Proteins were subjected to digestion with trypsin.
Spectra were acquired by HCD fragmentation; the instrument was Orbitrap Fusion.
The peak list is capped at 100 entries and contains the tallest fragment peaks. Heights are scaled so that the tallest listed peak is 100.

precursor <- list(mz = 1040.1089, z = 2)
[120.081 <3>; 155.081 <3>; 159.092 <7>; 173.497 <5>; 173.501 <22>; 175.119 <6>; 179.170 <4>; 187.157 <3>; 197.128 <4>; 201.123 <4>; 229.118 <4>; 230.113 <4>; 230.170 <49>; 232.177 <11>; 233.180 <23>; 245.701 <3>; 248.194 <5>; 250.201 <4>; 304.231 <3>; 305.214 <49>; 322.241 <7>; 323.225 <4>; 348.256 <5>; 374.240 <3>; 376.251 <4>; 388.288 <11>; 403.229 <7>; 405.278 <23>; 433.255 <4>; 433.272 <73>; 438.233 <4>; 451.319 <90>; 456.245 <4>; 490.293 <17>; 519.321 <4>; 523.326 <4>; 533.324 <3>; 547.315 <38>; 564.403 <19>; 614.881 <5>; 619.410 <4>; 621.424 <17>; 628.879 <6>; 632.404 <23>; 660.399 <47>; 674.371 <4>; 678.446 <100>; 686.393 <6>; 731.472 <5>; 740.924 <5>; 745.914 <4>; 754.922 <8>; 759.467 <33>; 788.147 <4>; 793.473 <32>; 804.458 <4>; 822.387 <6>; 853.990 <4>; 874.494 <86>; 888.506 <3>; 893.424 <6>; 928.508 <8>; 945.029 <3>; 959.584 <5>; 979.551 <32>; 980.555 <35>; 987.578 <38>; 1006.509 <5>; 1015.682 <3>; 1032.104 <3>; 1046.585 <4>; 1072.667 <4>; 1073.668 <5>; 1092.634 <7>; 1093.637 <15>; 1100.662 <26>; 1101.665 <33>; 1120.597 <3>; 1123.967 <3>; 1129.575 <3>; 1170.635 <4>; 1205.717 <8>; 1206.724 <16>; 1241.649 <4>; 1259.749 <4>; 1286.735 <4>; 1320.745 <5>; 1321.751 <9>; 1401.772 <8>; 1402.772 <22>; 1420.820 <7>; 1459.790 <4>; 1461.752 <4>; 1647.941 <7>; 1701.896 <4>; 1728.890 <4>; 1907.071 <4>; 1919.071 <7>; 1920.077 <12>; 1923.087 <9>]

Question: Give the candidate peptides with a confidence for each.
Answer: [+304.2071]-QGGLVDLLWDGGLK[+304.2071]
How sure: 0.99

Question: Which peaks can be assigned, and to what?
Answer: 451.319 (y1 +K[+304.2071]); 564.403 (y2 +L); 621.424 (y3 +G); 678.446 (y4 +G); 793.473 (y5 +D); 979.551 (y6 +W); 1092.634 (y7 +L); 1205.717 (y8 +L); 1320.745 (y9 +D); 433.272 (b1 +[+304.2071]-Q); 490.293 (b2 +G); 547.315 (b3 +G); 660.399 (b4 +L); 759.467 (b5 +V); 874.494 (b6 +D); 987.578 (b7 +L); 1100.662 (b8 +L); 1286.735 (b9 +W); 1401.772 (b10 +D); 405.278 (a1); 519.321 (a3); 632.404 (a4); 731.472 (a5); 959.584 (a7); 1072.667 (a8); 201.123 (internal DL-CO); 229.118 (internal DL); 159.092 (imm. W); 305.214 (tag ion); 980.555 (y6 isotope); 1073.668 (a8 isotope); 1101.665 (b8 isotope)

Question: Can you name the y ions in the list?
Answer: y1, y2, y3, y4, y5, y6, y7, y8 and y9.

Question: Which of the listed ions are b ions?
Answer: b1, b2, b3, b4, b5, b6, b7, b8, b9 and b10.